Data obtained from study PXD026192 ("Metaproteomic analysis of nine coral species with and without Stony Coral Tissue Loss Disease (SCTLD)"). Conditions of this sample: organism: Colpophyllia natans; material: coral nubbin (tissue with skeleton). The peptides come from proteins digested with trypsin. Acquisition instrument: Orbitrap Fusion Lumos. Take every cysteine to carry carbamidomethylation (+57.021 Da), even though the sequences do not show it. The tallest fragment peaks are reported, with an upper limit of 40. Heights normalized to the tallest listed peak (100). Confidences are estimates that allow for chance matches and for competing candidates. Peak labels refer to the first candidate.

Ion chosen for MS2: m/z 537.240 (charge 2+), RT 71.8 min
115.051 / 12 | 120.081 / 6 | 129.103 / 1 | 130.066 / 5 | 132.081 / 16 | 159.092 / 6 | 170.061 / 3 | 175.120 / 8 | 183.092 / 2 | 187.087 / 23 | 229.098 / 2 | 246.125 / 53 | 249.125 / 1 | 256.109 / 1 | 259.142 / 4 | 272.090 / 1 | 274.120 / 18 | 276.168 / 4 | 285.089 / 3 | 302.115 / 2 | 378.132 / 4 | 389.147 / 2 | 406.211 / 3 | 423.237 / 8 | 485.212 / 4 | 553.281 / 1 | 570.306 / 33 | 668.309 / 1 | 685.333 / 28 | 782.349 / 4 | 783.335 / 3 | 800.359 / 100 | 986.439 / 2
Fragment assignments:
175.120: y1
276.168: y2
423.237: y3
570.306: y4
685.333: y5
800.359: y6
986.439: y7
274.120: b2
389.147: b3
259.142: y2-NH3
406.211: y3-NH3
553.281: y4-NH3
668.309: y5-NH3
782.349: y6-H2O
783.335: y6-NH3
485.212: y7-NH3++
256.109: b2-H2O
246.125: a2
249.125: internal FT
302.115: internal WD
378.132: internal DDF
120.081: imm. F
159.092: imm. W
Ranking: {"SWDDFFTR": 0.99}
Mods: none
Cleavages seen: 7 of 7
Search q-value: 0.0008
Neutral mass: 1072.465 Da